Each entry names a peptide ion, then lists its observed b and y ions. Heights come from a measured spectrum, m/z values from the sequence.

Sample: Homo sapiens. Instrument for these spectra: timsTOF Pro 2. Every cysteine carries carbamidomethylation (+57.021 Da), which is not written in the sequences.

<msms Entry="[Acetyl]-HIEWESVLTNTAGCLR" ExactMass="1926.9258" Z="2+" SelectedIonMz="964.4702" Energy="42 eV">
<masses>505.255 576.292 791.383 892.431 1005.515 1104.583 1191.615 1320.658 1635.780</masses>
<heights>70 100 98 64 95 62 66 16 38</heights>
<assignment>"y(4)" "y(5)" "y(7)" "y(8)" "y(9)" "y(10)" "y(11)" "y(12)" "y(14)"</assignment>
</msms>

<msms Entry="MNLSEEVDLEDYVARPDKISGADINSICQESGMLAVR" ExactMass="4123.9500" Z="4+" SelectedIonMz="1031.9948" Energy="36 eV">
<masses>345.224 359.175 575.249 575.771 589.349 646.370 704.292 733.403 803.360 990.504 1031.471 1109.538 1150.534 1160.514 1263.618 1431.677</masses>
<heights>49 19 42 100 51 39 70 39 47 79 77 67 98 96 88 40</heights>
<assignment>"y(3)" "b(3)" "b(5)" "y(10) 2+" "y(5)" "y(6)" "b(6)" "y(7)" "b(7)" "y(9)" "b(9)" "b(19) 2+" "y(10)" "b(10)" "y(11)" "b(26) 2+"</assignment>
</msms>

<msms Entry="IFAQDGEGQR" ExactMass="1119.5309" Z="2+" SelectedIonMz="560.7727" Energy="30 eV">
<masses>261.160 332.197 360.199 546.263 661.290 789.349 860.386 1007.454</masses>
<heights>19 41 45 67 88 98 100 74</heights>
<assignment>"b(2)" "b(3)" "y(3)" "y(5)" "y(6)" "y(7)" "y(8)" "y(9)"</assignment>
</msms>

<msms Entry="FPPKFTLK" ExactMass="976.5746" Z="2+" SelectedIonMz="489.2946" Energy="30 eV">
<masses>361.245 470.276 508.313 636.408 733.461 830.513 831.476</masses>
<heights>19 16 37 19 100 22 30</heights>
<assignment>"y(3)" "b(4)" "y(4)" "y(5)" "y(6)" "y(7)" "b(7)"</assignment>
</msms>

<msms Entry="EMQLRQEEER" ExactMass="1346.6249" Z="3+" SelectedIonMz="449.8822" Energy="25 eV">
<masses>304.162 345.656 423.707 433.204 480.249 544.278 562.247 609.798 658.334 690.305 915.435</masses>
<heights>31 20 37 21 53 100 4 28 4 15 11</heights>
<assignment>"y(2)" "y(5) 2+" "y(6) 2+" "y(3)" "y(7) 2+" "y(8) 2+" "y(4)" "y(9) 2+" "b(5)" "y(5)" "b(7)"</assignment>
</msms>

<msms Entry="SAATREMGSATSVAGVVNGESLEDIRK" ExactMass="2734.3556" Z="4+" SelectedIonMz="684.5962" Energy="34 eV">
<masses>416.298 531.325 630.333 743.897 773.452 938.447 1486.786</masses>
<heights>41 100 20 89 37 80 48</heights>
<assignment>"y(3)" "y(4)" "y(11) 2+" "y(14) 2+" "y(6)" "b(20) 2+" "y(14)"</assignment>
</msms>

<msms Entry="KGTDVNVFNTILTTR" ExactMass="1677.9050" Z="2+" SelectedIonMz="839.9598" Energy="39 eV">
<masses>276.167 377.214 402.198 490.298 501.267 603.382 615.310 704.430 714.378 818.473 965.541 975.489 1064.610 1076.537 1178.653 1189.621 1277.721</masses>
<heights>37 37 100 42 80 71 15 51 34 52 88 71 58 62 17 57 18</heights>
<assignment>"y(2)" "y(3)" "b(4)" "y(4)" "b(5)" "y(5)" "b(6)" "y(6)" "b(7)" "y(7)" "y(8)" "b(9)" "y(9)" "b(10)" "y(10)" "b(11)" "y(11)"</assignment>
</msms>

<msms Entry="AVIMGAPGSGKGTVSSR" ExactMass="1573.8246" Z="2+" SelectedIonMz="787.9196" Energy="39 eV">
<masses>284.197 472.259 543.296 549.299 606.321 1032.543 1103.580 1160.602 1291.642</masses>
<heights>100 43 24 76 26 70 24 85 48</heights>
<assignment>"b(3)" "b(5)" "b(6)" "y(5)" "y(6)" "y(11)" "y(12)" "y(13)" "y(14)"</assignment>
</msms>